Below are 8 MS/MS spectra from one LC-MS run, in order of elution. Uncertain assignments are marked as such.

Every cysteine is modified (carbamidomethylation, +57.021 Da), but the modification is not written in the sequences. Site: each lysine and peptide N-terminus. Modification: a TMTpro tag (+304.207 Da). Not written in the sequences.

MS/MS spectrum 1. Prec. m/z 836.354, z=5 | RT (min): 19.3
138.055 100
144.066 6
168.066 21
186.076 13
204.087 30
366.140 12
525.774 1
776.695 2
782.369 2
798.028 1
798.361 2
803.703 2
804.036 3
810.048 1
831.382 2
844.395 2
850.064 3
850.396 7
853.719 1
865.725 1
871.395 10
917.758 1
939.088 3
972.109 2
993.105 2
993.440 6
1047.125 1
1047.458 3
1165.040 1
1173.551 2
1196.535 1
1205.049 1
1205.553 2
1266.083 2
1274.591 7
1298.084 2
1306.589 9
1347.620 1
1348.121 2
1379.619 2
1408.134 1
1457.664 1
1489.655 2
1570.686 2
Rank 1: unassigned

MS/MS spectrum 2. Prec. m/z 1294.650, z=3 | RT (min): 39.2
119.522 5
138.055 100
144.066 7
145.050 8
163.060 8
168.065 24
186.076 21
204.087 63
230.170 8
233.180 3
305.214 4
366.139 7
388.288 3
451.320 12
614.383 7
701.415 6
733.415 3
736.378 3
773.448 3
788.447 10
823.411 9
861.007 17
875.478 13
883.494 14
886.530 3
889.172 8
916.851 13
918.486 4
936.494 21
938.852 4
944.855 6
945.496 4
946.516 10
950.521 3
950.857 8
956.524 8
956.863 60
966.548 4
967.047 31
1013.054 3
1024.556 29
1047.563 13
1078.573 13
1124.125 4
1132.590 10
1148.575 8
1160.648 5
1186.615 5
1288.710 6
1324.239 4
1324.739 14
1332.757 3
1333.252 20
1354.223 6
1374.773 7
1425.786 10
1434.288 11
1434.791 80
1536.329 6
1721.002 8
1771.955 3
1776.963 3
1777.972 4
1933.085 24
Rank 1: N(HexNAc2Hex5)NSIPDKQITASSSYK (confidence 90%)
Explained peaks: 138.055: HexNAc fragment oxonium | 1434.791: Y1^2+ | 204.087: HexNAc oxonium | 956.863: Y1^3+ | 967.047: y12^2+ | 1024.556: Y2^3+ | 168.065: HexNAc-2H2O oxonium | 1933.085: y12 | 186.076: HexNAc-H2O oxonium | 1333.252: Y0^2+ | 861.007: y10^2+ | 875.478: y5 | 1078.573: Y3^3+ | 1047.563: y7 | 451.320: y1 | 1132.590: Y4^3+ | 946.516: y6 | 788.447: y4 | 1721.002: y10 | 889.172: Y0^3+ | 144.066: HexNAc fragment oxonium | 614.383: y2 | 366.139: HexHexNAc oxonium | 701.415: y3 | 1288.710: y9 | 1536.329: Y2^2+ | 1186.615: Y5^3+ | 1160.648: y8 | 1124.125: y15^2+ | 305.214: whole tag | 945.496: b6 | 733.415: b4 | 773.448: int(PDKQ) | 886.530: int(PDKQI)

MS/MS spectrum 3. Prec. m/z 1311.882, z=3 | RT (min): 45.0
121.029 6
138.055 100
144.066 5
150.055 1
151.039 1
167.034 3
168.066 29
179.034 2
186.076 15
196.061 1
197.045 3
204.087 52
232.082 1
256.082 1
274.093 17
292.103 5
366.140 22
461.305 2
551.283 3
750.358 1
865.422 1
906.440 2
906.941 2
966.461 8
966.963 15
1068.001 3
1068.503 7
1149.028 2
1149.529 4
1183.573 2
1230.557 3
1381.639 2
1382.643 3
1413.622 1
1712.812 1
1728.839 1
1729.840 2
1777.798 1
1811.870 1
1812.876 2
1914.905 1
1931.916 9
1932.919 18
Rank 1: unknown

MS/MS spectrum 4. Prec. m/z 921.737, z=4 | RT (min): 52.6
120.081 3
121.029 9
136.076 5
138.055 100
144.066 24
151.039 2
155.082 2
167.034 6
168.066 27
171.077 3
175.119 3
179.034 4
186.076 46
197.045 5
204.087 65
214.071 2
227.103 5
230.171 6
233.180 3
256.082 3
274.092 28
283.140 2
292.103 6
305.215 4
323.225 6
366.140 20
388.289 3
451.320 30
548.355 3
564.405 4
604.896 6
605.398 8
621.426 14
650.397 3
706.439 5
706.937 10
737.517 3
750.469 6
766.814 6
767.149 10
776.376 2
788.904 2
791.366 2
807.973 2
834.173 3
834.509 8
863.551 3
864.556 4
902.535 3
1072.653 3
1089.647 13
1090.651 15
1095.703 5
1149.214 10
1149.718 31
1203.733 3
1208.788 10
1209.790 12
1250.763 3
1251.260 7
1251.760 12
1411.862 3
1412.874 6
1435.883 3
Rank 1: KSATVIPEIEGIK + O-linked sugar of composition HexNAc3Hex3NeuAc1 (+1386.492 Da) (site open) (confidence 90%)
Explained peaks: 138.055: HexNAc fragment oxonium | 204.087: HexNAc oxonium | 186.076: HexNAc-H2O oxonium | 451.320: y1 | 274.092: NeuAc-H2O oxonium | 168.066: HexNAc-2H2O oxonium | 144.066: HexNAc fragment oxonium | 366.140: HexHexNAc oxonium | 1090.651: y7 M+1 | 621.426: y3 | 1089.647: y7 | 1251.760: Y1^2+ M+2 | 1209.790: b6 M+1 | 1208.788: b6 | 1149.214: Y0^2+ | 605.398: b6^2+ M+1 | 834.509: Y1^3+ M+1 | 1251.260: Y1^2+ M+1 | 750.469: y4 | 292.103: NeuAc oxonium | 604.896: b6^2+ | 227.103: int(PE) | 1095.703: b5 | 305.215: whole tag | 564.405: y2 | 863.551: y5 | 834.173: Y1^3+ | 548.355: b5^2+ | 737.517: b1 | 1250.763: Y1^2+

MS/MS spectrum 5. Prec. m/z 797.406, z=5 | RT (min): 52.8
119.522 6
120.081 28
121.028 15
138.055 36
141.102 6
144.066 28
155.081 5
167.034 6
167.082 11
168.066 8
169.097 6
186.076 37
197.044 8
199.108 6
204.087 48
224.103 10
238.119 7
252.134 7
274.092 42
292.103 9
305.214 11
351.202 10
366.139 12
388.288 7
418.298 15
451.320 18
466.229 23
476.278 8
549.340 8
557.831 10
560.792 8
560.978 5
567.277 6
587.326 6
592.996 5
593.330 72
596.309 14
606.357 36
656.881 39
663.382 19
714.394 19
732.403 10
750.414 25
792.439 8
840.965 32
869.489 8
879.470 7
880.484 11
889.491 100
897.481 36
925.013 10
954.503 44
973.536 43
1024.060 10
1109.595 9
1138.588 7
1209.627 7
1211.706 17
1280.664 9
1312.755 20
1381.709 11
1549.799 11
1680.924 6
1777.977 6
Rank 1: IMNSFGPSAATPAPPGVDTPPPSRPEK and O-linked sugar of composition HexNAc1Hex1NeuAc1 (+656.228 Da), position not fixed by the fragments (confidence 90%)
Explained peaks: 889.491: y14^2+ | 593.330: y14^3+ | 204.087: HexNAc oxonium | 954.503: b6 | 973.536: y16^2+ | 274.092: NeuAc-H2O oxonium | 656.881: y9^2+ | 186.076: HexNAc-H2O oxonium | 897.481: b5 | 138.055: HexNAc fragment oxonium | 606.357: y8^2+ | 840.965: y13^2+ | 120.081: imm F | 144.066: HexNAc fragment oxonium | 750.414: b4 | 466.229: int(PPGVD) | 1312.755: y9 | 663.382: b3 | 714.394: y10^2+ | 451.320: y1 | 1211.706: y8 | 418.298: b1 | 366.139: HexHexNAc oxonium | 1381.709: b11 | 1549.799: b13 | 305.214: whole tag | 880.484: y14-H2O^2+ | 925.013: y15^2+ | 732.403: b4-H2O | 557.831: y7^2+ | 1024.060: y17^2+ | 351.202: int(PPGV) | 1280.664: b10 | 292.103: NeuAc oxonium | 1109.595: Y0^3+ | 869.489: a5 | 168.066: HexNAc-2H2O oxonium | 792.439: y12^2+ | 549.340: b2 | 252.134: int(PPG) | 879.470: b5-H2O | 1138.588: b8 | 1209.627: b9 | 169.097: int(PA) | 141.102: int(PA-CO) | 567.277: int(PPGVDT) | 1680.924: y13 | 1777.977: y14 | 199.108: int(TP) | 155.081: int(GP) | 560.978: y13^3+

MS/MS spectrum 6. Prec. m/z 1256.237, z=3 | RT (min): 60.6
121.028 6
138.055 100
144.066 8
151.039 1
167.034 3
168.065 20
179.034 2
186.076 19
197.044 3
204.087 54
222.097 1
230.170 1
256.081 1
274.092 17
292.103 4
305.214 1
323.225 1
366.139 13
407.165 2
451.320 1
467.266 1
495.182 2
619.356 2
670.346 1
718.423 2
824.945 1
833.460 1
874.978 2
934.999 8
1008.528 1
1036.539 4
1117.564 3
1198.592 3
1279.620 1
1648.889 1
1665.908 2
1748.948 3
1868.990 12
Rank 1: no confident match

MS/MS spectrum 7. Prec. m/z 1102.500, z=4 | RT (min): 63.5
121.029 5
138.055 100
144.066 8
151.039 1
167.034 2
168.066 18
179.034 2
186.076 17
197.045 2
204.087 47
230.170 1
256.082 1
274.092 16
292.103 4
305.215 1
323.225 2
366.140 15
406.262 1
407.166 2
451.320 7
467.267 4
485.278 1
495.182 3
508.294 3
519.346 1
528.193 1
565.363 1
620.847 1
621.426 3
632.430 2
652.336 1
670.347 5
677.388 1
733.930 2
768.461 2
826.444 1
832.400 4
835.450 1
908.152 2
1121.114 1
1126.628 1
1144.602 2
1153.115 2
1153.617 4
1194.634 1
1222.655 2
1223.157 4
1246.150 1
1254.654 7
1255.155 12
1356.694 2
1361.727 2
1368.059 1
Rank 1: TLLNASCDNMLM(ox)GIK plus an N-glycan near 2102 Da; its composition is open (confidence 90%)
Explained peaks: 138.055: HexNAc fragment oxonium | 204.087: HexNAc oxonium | 168.066: HexNAc-2H2O oxonium | 186.076: HexNAc-H2O oxonium | 366.140: HexHexNAc oxonium | 1255.155: Y1^2+ M+1 | 144.066: HexNAc fragment oxonium | 1254.654: Y1^2+ | 451.320: y1 | 1153.617: Y0^2+ M+1 | 621.426: y3 | 1153.115: Y0^2+ | 632.430: b3 | 768.461: y4 | 305.215: whole tag | 519.346: b2 | 406.262: b1 | 1126.628: y7 | 528.193: Hex2HexNAc oxonium

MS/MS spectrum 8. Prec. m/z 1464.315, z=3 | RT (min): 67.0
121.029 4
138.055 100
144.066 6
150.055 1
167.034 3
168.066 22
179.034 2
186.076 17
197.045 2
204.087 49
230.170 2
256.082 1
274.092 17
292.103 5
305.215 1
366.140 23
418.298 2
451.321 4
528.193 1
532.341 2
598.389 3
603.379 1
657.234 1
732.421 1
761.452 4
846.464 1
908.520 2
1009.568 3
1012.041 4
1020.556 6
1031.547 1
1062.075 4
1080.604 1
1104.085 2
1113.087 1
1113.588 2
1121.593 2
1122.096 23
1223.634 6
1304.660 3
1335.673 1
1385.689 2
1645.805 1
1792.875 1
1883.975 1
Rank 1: LNAENNATFYFK, glycosylated (about 2351 Da of glycan, composition uncertain) (confidence 90%)
Explained peaks: 138.055: HexNAc fragment oxonium | 204.087: HexNAc oxonium | 366.140: HexHexNAc oxonium | 1122.096: Y1^2+ | 168.066: HexNAc-2H2O oxonium | 186.076: HexNAc-H2O oxonium | 144.066: HexNAc fragment oxonium | 1020.556: Y0^2+ | 1223.634: Y2^2+ | 451.321: y1 | 761.452: y3 | 598.389: y2 | 1304.660: Y3^2+ | 1009.568: y5 | 418.298: b1 | 908.520: y4 | 1385.689: Y4^2+ | 532.341: b2 | 732.421: b4 | 528.193: Hex2HexNAc oxonium | 603.379: b3 | 1031.547: b7 | 846.464: b5 | 305.215: whole tag | 1080.604: y6

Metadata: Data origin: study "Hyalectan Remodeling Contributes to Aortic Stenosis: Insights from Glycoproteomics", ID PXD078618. Sample from Homo sapiens. Guanidine HCl extracts of valve leaflets; reduction, alkylation, trypsin/LysC digestion, C18 cleanup, TMTpro 16plex labelling, HILIC-Z glycopeptide enrichment into 16 fractions; nanoLC C18 on Orbitrap Ascend with HCD-alt-EThcD. Recorded for this sample: material: aortic valve leaflet; extract: guanidine HCl extract, glycopeptide enriched (HILIC-Z); multiplexed groups: control valve, noncalcified and calcified regions of diseased valve, pooled reference. The proteins were cleaved with trypsin. Peptides were fragmented with HCD and the spectra were recorded on Orbitrap Ascend.